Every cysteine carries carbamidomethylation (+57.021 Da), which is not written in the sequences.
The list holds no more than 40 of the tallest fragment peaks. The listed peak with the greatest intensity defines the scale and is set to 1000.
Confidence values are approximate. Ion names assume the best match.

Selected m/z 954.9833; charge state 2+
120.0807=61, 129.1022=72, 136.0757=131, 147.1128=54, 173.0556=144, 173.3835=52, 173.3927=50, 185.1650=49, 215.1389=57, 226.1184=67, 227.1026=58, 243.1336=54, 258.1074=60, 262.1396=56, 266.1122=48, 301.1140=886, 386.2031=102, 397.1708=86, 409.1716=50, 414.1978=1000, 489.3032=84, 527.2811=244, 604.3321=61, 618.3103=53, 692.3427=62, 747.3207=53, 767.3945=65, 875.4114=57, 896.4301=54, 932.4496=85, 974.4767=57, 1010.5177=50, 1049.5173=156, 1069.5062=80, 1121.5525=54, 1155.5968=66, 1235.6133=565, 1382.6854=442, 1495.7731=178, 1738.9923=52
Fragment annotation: [(147.1128, "y1 +K"), (262.1396, "y2 +D"), (489.3032, "y4 +KV"), (604.3321, "y5 +D"), (767.3945, "y6 +Y"), (896.4301, "y7 +E"), (1235.6133, "y10 +PEI"), (618.3103, "y10^2"), (1382.6854, "y11 +F"), (1495.7731, "y12 +I"), (173.0556, "b1 +[Carbamyl]-E"), (301.1140, "b2 +Q"), (414.1978, "b3 +L"), (527.2811, "b4 +I"), (129.1022, "y1-H2O"), (397.1708, "b3-NH3"), (386.2031, "a3"), (215.1389, "internal EI-CO"), (227.1026, "internal PE"), (243.1336, "internal EI"), (747.3207, "internal PEIEYD"), (120.0807, "imm F"), (136.0757, "imm Y")]
First choice: [Carbamyl]-EQLIFPEIEYDKVDK
Posterior probability: 90%
Alternatives: none close
Formula: C87H133N19O29
Calculated mass: 1907.9517 Da
Error: +0.2 ppm
Backbone bonds with an ion: 11 of 14
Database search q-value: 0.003
Observed mass: 1907.952 Da
Order not shown by the fragments: P6-I8, K12-V13

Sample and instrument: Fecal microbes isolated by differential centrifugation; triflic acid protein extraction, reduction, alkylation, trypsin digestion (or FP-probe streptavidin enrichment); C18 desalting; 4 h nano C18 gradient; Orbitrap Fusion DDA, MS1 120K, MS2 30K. Sample details: organism: human gut microbiota; material: fecal microbes (stool). Digestion protease: trypsin. Peptides were fragmented with HCD and the spectra were recorded on Orbitrap Fusion.